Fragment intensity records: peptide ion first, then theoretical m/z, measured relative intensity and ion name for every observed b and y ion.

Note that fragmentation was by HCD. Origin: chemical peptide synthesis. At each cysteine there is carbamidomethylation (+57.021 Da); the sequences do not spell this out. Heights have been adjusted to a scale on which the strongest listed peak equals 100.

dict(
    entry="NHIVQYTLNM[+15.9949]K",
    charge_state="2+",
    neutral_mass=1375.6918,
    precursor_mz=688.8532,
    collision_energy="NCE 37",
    mz_array=[147.11, 252.11, 294.15, 365.19, 408.19, 464.26, 521.28, 542.28, 592.32, 755.38, 785.39],
    intensity_array=[18, 100, 12, 41, 5, 10, 5, 5, 5, 6, 5],
    ann=["y1", "b2", "y2", "b3", "y3", "b4", "y4", "b9²⁺", "b5", "b6", "y6"]
)

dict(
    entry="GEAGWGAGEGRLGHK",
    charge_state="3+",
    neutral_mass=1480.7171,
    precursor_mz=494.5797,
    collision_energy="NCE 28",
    mz_array=[147.11, 187.07, 258.11, 315.13, 427.24, 462.75, 491.26, 501.21, 584.30, 612.82, 648.33, 853.46, 924.50, 981.52],
    intensity_array=[12, 47, 11, 5, 12, 9, 92, 4, 37, 67, 100, 7, 2, 4],
    ann=["y1", "b2", "b3", "b4", "y8²⁺", "y9²⁺", "y10²⁺", "b5", "y11²⁺", "y12²⁺", "y13²⁺", "y8", "y9", "y10"]
)

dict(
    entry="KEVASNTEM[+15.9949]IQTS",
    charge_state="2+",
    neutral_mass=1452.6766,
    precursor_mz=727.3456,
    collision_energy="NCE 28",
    mz_array=[106.05, 207.10, 258.14, 335.16, 357.21, 428.25, 448.24, 503.73, 515.28, 560.27, 595.28, 624.30, 629.33, 674.82, 724.32, 730.37, 859.42, 1006.45, 1026.44, 1097.48, 1119.54, 1247.59],
    intensity_array=[10, 99, 8, 43, 30, 37, 7, 82, 14, 35, 7, 40, 15, 90, 3, 18, 38, 85, 4, 5, 100, 48],
    ann=["y1", "y2", "b2", "y3", "b3", "b4", "y4", "b9²⁺", "b5", "b10²⁺", "y5", "b11²⁺", "b6", "b12²⁺", "y6", "b7", "b8", "b9", "y9", "y10", "b10", "b11"]
)

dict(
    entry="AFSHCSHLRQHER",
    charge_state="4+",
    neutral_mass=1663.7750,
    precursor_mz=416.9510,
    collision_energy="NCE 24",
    mz_array=[175.12, 219.11, 325.85, 408.20, 419.74, 453.89, 454.55, 482.90, 488.27, 531.78, 531.92, 611.80, 612.79],
    intensity_array=[3, 4, 2, 3, 3, 27, 11, 100, 2, 5, 40, 32, 7],
    ann=["y1", "b2", "y7³⁺", "y9³⁺", "y6²⁺", "y10³⁺", "b11³⁺", "y11³⁺", "y7²⁺", "y8²⁺", "y12³⁺", "y9²⁺", "b10²⁺"]
)

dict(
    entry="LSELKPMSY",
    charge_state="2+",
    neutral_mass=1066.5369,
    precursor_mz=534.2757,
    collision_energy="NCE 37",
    mz_array=[182.08, 201.12, 269.11, 330.17, 400.15, 497.21, 625.30, 867.43, 886.47, 954.46],
    intensity_array=[100, 19, 16, 7, 2, 30, 10, 3, 11, 6],
    ann=["y1", "b2", "y2", "b3", "y3", "y4", "y5", "y7", "b8", "y8"]
)

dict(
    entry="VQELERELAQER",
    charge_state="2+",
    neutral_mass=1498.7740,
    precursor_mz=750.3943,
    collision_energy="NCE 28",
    mz_array=[175.12, 228.13, 304.16, 357.18, 432.22, 451.25, 470.26, 503.26, 515.77, 572.31, 599.30, 616.34, 636.83, 700.86, 745.38, 755.40, 884.45, 997.53, 1068.57, 1196.63, 1325.67],
    intensity_array=[100, 39, 7, 23, 7, 61, 4, 7, 4, 72, 7, 33, 13, 6, 20, 13, 35, 22, 20, 18, 53],
    ann=["y1", "b2", "y2", "b3", "y3", "y7²⁺", "b4", "y4", "y8²⁺", "y9²⁺", "b5", "y5", "y10²⁺", "y11²⁺", "y6", "b6", "b7", "b8", "b9", "b10", "b11"]
)

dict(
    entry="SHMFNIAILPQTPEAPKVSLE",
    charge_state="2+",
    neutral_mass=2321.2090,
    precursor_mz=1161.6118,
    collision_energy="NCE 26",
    mz_array=[225.10, 356.14, 503.21, 617.25, 672.39, 730.33, 743.43, 801.37, 914.46, 969.53, 988.03, 1027.54, 1070.57, 1088.09, 1198.63, 1252.65, 1295.68, 1353.70, 1408.77, 1521.85, 1592.89, 1650.83, 1705.97, 1820.02, 1967.08],
    intensity_array=[16, 22, 10, 15, 26, 41, 7, 33, 55, 23, 10, 81, 8, 5, 2, 3, 100, 8, 36, 13, 24, 5, 4, 6, 4],
    ann=["b2", "b3", "b4", "b5", "y6", "b6", "y7", "b7", "b8", "y9", "b18²⁺", "b9", "y10", "b20²⁺", "y11", "b11", "y12", "b12", "y13", "y14", "y15", "b15", "y16", "y17", "y18"]
)

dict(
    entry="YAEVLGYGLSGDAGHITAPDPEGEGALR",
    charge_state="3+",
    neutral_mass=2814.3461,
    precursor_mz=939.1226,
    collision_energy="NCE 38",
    mz_array=[175.12, 235.11, 288.20, 359.24, 364.15, 414.71, 416.26, 463.22, 472.23, 545.30, 602.33, 633.32, 731.37, 828.42, 925.44, 943.45, 1010.49, 1040.50, 1111.54, 1120.53, 1200.55, 1212.59, 1325.67, 1326.65, 1462.73, 1519.75, 1590.79, 1849.87],
    intensity_array=[11, 46, 1, 1, 40, 1, 11, 7, 1, 1, 16, 1, 1, 100, 1, 3, 2, 18, 9, 1, 2, 19, 8, 4, 2, 3, 1, 1],
    ann=["y1", "b2", "y2", "y3", "b3", "y8²⁺", "y4", "b4", "y9²⁺", "y5", "y6", "b6", "y7", "y8", "y19²⁺", "y9", "y21²⁺", "y10", "y11", "y23²⁺", "b24²⁺", "y12", "y13", "y27²⁺", "y14", "y15", "y16", "y19"]
)

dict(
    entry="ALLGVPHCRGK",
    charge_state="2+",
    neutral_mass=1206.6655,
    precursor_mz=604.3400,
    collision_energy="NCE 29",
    mz_array=[147.11, 185.13, 355.23, 377.69, 455.74, 512.28, 754.38, 910.47, 1023.55],
    intensity_array=[17, 11, 17, 18, 6, 17, 100, 19, 13],
    ann=["y1", "b2", "b4", "y6²⁺", "y8²⁺", "y9²⁺", "y6", "y8", "y9"]
)